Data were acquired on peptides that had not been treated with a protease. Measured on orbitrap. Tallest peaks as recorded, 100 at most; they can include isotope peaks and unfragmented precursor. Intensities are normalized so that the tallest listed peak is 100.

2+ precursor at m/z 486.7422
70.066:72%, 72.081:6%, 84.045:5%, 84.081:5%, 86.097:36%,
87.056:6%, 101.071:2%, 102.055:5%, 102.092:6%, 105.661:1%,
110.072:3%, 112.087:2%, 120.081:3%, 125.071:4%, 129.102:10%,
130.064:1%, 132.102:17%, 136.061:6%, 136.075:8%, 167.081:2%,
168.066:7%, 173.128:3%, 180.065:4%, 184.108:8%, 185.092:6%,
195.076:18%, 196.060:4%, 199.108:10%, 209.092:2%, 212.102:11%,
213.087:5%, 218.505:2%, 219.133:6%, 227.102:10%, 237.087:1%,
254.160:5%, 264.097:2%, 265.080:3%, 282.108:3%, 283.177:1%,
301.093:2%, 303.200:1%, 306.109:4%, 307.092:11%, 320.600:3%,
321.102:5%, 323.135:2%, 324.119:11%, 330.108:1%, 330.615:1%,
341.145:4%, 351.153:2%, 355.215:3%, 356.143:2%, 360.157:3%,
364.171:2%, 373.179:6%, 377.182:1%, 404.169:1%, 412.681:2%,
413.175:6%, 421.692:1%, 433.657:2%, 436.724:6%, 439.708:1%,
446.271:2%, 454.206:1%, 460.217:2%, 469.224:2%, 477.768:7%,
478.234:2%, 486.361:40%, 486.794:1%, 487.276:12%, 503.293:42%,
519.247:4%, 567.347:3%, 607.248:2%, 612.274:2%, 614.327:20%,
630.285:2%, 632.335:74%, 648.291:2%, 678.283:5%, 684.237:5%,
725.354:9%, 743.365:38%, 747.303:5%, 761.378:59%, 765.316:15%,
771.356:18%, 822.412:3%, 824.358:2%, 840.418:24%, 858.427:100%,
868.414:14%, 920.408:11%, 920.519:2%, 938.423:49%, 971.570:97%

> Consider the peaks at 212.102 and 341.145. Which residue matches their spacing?
The residue mass of glutamate (E) is 129.043, which matches the gap of 129.043.

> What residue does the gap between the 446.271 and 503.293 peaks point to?
Subtraction gives 57.022, which matches the residue mass of glycine (G) (57.021).

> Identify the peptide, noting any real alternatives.
1. NPEEGRASI, 99%

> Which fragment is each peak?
[(70.066, "imm(P)"), (84.045, "imm(E-H2O)"), (86.097, "imm(L/I)"), (87.056, "a1"), (102.055, "imm(E)"), (112.087, "imm(R-NH3)"), (132.102, "y1"), (184.108, "a2"), (195.076, "b2-NH3"), (199.108, "internal PE-CO"), (209.092, "internal PE-H2O"), (212.102, "b2"), (219.133, "y2"), (227.102, "internal PE"), (323.135, "b3-H2O"), (324.119, "b3-NH3"), (341.145, "b3"), (356.143, "internal PEE"), (412.681, "b8-NH3++"), (446.271, "y4"), (503.293, "y5"), (614.327, "y6-H2O"), (632.335, "y6"), (743.365, "y7-H2O"), (761.378, "y7"), (824.358, "b8-NH3"), (840.418, "y8-H2O"), (858.427, "y8")]

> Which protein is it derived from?
Flavin-containing monooxygenase 5 (FMO5, P49326), residues 47 to 55.